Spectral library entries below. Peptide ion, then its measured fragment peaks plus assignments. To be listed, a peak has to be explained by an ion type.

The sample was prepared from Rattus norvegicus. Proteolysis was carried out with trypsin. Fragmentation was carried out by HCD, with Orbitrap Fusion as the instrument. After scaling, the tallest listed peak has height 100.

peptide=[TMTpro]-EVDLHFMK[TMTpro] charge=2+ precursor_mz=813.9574
[120.081:14] "imm. F" / [251.150:4] "LH internal" / [305.214:30] "tag ion" / [366.177:5] "DLH internal" / [398.219:4] "LHF internal" / [406.263:9] "a1+" / [434.257:45] "b1+" / [449.750:7] "b5++" / [451.320:64] "y1+" / [513.244:6] "DLHF internal" /
[533.326:14] "b2+" / [582.360:38] "y2+" / [648.352:100] "b3+" / [729.428:55] "y3+" / [733.441:3] "a4+" / [761.436:42] "b4+" / [866.487:30] "y4+" / [870.499:24] "a5+" / [898.494:50] "b5+" / [979.571:17] "y5+" /
[1017.568:10] "a6+" / [1045.563:28] "b6+" / [1094.598:6] "y6+" / [1176.602:8] "b7+" / [1193.666:5] "y7+"
ID confidence: 90%

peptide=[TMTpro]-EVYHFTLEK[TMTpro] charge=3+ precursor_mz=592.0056
[120.081:13] "imm. F" / [136.076:14] "imm. Y" / [187.144:3] "TL-CO internal" / [197.128:1] "TL-H2O internal" / [215.139:2] "TL internal" / [221.128:3] "FT-CO internal" / [231.113:2] "FT-H2O internal" / [243.134:1] "LE internal" / [249.123:3] "FT internal" / [257.139:6] "HF-CO internal" /
[273.134:2] "YH-CO internal" / [285.134:8] "HF internal" / [301.130:3] "YH internal" / [305.214:7] "tag ion" / [368.171:2] "HFT-H2O internal" / [386.182:2] "HFT internal" / [400.199:1] "VYH internal" / [406.262:3] "a1+" / [417.227:40] "b4++" / [434.257:27] "b1+" /
[448.197:1] "YHF internal" / [451.320:28] "y1+" / [490.761:4] "b5++" / [505.330:7] "a2+" / [530.809:1] "y6-H2O++" / [532.280:15] "b6-H2O++" / [533.325:55] "b2+" / [539.814:2] "y6++" / [541.285:5] "b6++" / [562.351:4] "y2-H2O+" /
[580.362:29] "y2+" / [586.001:1] "prec-H2O+++" / [653.343:1] "b8-H2O++" / [668.393:14] "a3+" / [693.446:18] "y3+" / [696.388:100] "b3+" / [776.483:2] "y4-H2O+" / [794.494:23] "y4+" / [805.452:5] "a4+" / [833.447:7] "b4+" /
[923.553:1] "y5-H2O+" / [941.561:9] "y5+" / [980.514:2] "b5+" / [1078.624:1] "y6+"
ID confidence: 99%

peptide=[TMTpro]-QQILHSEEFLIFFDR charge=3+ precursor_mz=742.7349
[120.081:16] "imm. F" / [158.092:7] "y1-NH3+" / [175.119:52] "y1+" / [189.087:2] "SE-CO internal" / [197.103:2] "HS-CO internal" / [207.088:4] "HS-H2O internal" / [217.082:6] "SE internal" / [223.155:5] "LH-CO internal" / [225.098:13] "HS internal" / [227.176:2] "IL internal" /
[233.165:4] "FL-CO internal" / [251.150:9] "LH internal" / [261.160:6] "FL internal" / [263.102:2] "FD internal" / [267.149:4] "FF-CO internal" / [273.119:5] "y2-NH3+" / [277.118:3] "EF internal" / [290.146:3] "y2+" / [295.144:2] "FF internal" / [305.214:7] "tag ion" /
[338.182:2] "LHS internal" / [346.124:4] "SEE internal" / [354.141:2] "HSE internal" / [374.244:3] "FLI internal" / [388.150:2] "EEF-H2O internal" / [390.202:3] "EFL internal" / [405.278:5] "a1+" / [406.161:3] "EEF internal" / [410.171:2] "FFD internal" / [420.188:6] "y3-NH3+" /
[433.273:50] "b1+" / [437.214:5] "y3+" / [462.783:9] "b5++" / [483.183:3] "HSEE internal" / [493.193:4] "SEEF internal" / [497.293:5] "b6-H2O++" / [506.299:6] "b6++" / [533.337:9] "a2+" / [544.305:2] "b2-NH3+" / [561.331:100] "b2+" /
[561.815:4] "b7-H2O++" / [567.256:5] "y4-NH3+" / [570.820:3] "b7++" / [571.322:3] "b7++ isotope" / [584.283:12] "y4+" / [626.336:3] "b8-H2O++" / [635.342:9] "b8++" / [646.421:20] "a3+" / [674.415:67] "b3+" / [697.367:10] "y5+" /
[708.875:5] "b9++" / [759.505:6] "a4+" / [787.500:41] "b4+" / [810.451:8] "y6+" / [957.519:13] "y7+" / [1068.551:2] "y8-H2O+" / [1086.561:10] "y8+" / [1197.593:2] "y9-H2O+" / [1198.597:2] "y9-H2O+ isotope" / [1215.604:7] "y9+" /
[1216.607:9] "y9+ isotope" / [1284.625:2] "y10-H2O+" / [1302.636:21] "y10+" / [1303.639:22] "y10+ isotope" / [1421.684:2] "y11-H2O+" / [1422.689:3] "y11-H2O+ isotope" / [1439.695:9] "y11+" / [1440.698:10] "y11+ isotope" / [1552.779:3] "y12+" / [1553.781:5] "y12+ isotope"
ID confidence: 99%

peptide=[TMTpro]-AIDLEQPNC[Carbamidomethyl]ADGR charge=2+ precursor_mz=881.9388
[157.108:2] "y1-H2O+" / [158.092:5] "y1-NH3+" / [175.119:12] "y1+" / [212.103:5] "PN internal" / [215.114:3] "y2-NH3+" / [232.075:1] "C[Carbamidomethyl]A internal" / [232.140:100] "y2+" / [305.215:14] "tag ion" / [346.116:2] "NC[Carbamidomethyl]A internal" / [347.167:4] "y3+" /
[348.256:12] "a1+" / [372.133:8] "PNC[Carbamidomethyl] internal" / [376.252:52] "b1+" / [418.205:3] "y4+" / [443.170:3] "PNC[Carbamidomethyl]A internal" / [461.340:5] "a2+" / [489.335:15] "b2+" / [558.197:10] "PNC[Carbamidomethyl]AD internal" / [561.208:2] "y5-NH3+" / [578.234:6] "y5+" /
[604.362:51] "b3+" / [675.251:5] "y6-NH3+" / [689.452:2] "a4+" / [692.279:5] "y6+" / [717.447:12] "b4+" / [772.303:13] "y7-NH3+" / [789.330:28] "y7+" / [818.490:2] "a5+" / [846.489:24] "b5+" / [873.426:9] "prec-NH3++" /
[899.378:5] "y8-H2O+" / [900.362:10] "y8-NH3+" / [917.389:20] "y8+" / [946.551:4] "a6+" / [974.547:22] "b6+" / [1046.432:7] "y9+" / [1142.492:4] "y10-NH3+" / [1159.516:48] "y10+" / [1257.512:3] "y11-NH3+" / [1274.543:12] "y11+" /
[1370.600:2] "y12-NH3+" / [1371.597:3] "y12-NH3+ isotope" / [1387.627:13] "y12+" / [1531.732:3] "b11+"
ID confidence: 99%